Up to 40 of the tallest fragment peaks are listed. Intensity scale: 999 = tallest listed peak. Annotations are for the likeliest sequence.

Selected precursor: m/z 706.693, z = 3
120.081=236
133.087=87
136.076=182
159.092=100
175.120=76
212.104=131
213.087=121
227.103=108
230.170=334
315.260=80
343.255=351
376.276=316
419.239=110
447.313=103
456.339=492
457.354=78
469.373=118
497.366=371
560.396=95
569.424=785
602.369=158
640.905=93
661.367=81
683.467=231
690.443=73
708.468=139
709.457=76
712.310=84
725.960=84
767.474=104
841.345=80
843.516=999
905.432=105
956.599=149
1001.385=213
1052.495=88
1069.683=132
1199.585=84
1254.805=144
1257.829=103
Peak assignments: {"175.120": "y_1", "712.310": "y_5", "1001.385": "y_7", "343.255": "b_1", "683.467": "b_4", "315.260": "a_1", "120.081": "F immonium", "136.076": "Y immonium", "230.170": "tag ion"}
Candidate sequences: {"(tmt)-INLIYGTIC(cam)EFC(cam)TER": 0.85}
Chemical formula: C90[13C]4H149N22[15N]O28S2
Monoisotopic mass: 2117.0488 Da
Intensity explained: 24%
Bond coverage: 5 of 14
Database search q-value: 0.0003
Protein: MOB kinase activator 3B (Mob3b, D3ZCN1)
Organism: Rattus norvegicus
Residues whose order the peaks leave open: N2-I4, Y5-I8, C9-E10, F11-E14

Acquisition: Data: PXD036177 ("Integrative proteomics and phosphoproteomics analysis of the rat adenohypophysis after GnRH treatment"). Sample species: Rattus norvegicus. Recorded for this sample: material: adenohypophysis; multiplexed conditions: negative control and GnRH (gonadorelin) treated. The protein sample was treated with trypsin for digestion. Acquisition details: instrument Q Exactive HF, fragmentation HCD.